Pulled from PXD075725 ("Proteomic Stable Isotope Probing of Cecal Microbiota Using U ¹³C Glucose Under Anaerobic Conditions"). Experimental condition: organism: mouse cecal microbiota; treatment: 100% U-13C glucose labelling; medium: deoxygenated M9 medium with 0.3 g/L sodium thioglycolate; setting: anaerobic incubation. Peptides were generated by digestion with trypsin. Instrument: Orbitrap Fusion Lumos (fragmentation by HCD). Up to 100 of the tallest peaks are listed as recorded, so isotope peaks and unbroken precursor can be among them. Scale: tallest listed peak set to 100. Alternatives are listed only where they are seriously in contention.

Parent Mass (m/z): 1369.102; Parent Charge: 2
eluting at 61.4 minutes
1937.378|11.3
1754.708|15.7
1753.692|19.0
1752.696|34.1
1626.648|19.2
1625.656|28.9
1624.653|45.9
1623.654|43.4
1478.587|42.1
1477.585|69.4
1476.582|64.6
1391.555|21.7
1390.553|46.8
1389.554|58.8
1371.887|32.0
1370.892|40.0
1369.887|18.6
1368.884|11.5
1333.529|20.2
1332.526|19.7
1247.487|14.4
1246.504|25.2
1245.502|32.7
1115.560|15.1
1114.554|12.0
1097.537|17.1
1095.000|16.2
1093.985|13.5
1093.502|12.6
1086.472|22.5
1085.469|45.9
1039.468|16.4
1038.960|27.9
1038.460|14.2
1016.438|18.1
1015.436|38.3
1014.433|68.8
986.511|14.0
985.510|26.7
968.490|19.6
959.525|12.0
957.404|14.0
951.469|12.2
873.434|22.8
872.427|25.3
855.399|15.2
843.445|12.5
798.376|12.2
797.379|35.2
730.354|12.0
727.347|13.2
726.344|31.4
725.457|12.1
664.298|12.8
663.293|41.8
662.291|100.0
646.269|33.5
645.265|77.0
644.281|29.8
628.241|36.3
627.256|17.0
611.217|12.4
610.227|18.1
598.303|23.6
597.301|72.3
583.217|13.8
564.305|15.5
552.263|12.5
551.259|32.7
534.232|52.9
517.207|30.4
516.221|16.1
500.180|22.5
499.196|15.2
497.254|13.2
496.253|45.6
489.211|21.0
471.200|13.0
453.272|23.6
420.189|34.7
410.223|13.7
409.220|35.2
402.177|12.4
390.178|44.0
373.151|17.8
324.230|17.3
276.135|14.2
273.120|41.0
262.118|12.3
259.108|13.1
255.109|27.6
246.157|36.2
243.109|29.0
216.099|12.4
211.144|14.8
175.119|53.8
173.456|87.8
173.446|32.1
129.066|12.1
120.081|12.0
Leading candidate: GSQFNQPLLEFSGSC[Carbamidomethyl]AGC[Carbamidomethyl]AETSYAR (confidence 0.99)
Mods: carbamidomethylation on C15 and carbamidomethylation on C18; Chemical formula: C115H173N33O41S2; Calculated monoisotopic mass: 2736.1908 Da; Matched intensity: 78%; Backbone bonds with an ion: 21 of 24; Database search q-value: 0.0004; Measured neutral mass: 2736.189 Da; Order taken from the database: G1-Q3, P7-L8
Annotation:
* 120.08 = immonium F
* 129.07 = int AG
* 175.12 = y1
* 211.14 = int PL
* 216.10 = int SQ
* 243.11 = int NQ
* 246.16 = y2
* 255.11 = b3-H2O
* 262.12 = int FN
* 273.12 = b3
* 276.14 = int QF
* 324.23 = int PLL
* 390.18 = int QFN
* 402.18 = b4-H2O
* 409.22 = y3
* 410.22 = y3 13C
* 420.19 = b4
* 453.27 = int PLLE
* 496.25 = y4
* 497.25 = y4 13C
* 516.22 = b5-H2O
* 517.21 = b5-NH3
* 534.23 = b5
* 597.30 = y5
* 598.30 = y5 13C
* 644.28 = b6-H2O
* 645.27 = b6-NH3
* 646.27 = b6-NH3 13C
* 662.29 = b6
* 663.29 = b6 13C
* 664.30 = b6 13C2
* 726.34 = y6
* 727.35 = y6 13C
* 797.38 = y7
* 798.38 = y7 13C
* 855.40 = b8-NH3
* 872.43 = b8
* 873.43 = b8 13C
* 957.40 = y8
* 968.49 = b9-NH3
* 985.51 = b9
* 986.51 = b9 13C
* 1014.43 = y9
* 1015.44 = y9 13C
* 1016.44 = y9 13C2
* 1038.46 = y19++
* 1038.96 = y19++ 13C
* 1039.47 = y19++ 13C2
* 1085.47 = y10
* 1086.47 = y10 13C
* 1093.99 = y20-NH3++
* 1097.54 = b10-NH3
* 1114.55 = b10
* 1115.56 = b10 13C
* 1245.50 = y11
* 1246.50 = y11 13C
* 1332.53 = y12
* 1333.53 = y12 13C
* 1389.55 = y13
* 1390.55 = y13 13C
* 1391.56 = y13 13C2
* 1476.58 = y14
* 1477.59 = y14 13C
* 1478.59 = y14 13C2
* 1623.65 = y15
* 1624.65 = y15 13C
* 1625.66 = y15 13C2
* 1626.65 = y15 13C3
* 1752.70 = y16
* 1753.69 = y16 13C
* 1754.71 = y16 13C2